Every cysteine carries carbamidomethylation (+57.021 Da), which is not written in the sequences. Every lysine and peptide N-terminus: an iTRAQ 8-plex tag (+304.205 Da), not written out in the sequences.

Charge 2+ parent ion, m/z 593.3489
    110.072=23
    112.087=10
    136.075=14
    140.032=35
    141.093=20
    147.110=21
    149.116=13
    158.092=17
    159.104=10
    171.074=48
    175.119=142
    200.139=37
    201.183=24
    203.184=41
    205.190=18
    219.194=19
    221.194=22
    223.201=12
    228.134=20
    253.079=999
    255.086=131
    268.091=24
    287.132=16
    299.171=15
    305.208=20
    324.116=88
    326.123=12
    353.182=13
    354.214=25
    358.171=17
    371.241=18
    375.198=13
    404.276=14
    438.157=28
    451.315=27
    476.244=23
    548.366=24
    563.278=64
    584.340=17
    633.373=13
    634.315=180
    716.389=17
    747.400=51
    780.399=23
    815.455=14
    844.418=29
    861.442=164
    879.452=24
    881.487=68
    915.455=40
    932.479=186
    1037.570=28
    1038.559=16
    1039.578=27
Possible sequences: {"TFYVPVR": "probable"}
Mods: only the fixed ones; Molecular formula: C50[13C]7H88N13[15N]O13; Calculated mass: 1184.6860 Da; Error: -2.4 ppm; Bond coverage: 4 of 6; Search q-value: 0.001; Measured neutral mass: 1184.683 Da
Assigned peaks:
- R-NH3 immonium, 112.09
- Y immonium, 136.08
- y1-NH3, 158.09
- y1, 175.12
- y3-NH3, 354.21
- y3, 371.24
- precursor-H2O++, 584.34
- y5, 633.37
- b3, 716.39
- b4, 815.46

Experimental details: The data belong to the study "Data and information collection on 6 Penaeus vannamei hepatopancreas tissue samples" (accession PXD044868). The biological source of the sample is Penaeus vannamei. Sample details: material: hepatopancreas; treatment: white spot syndrome virus infection; time: 12 h post infection. Proteins were cut into peptides with trypsin. Instrument: Q Exactive HF.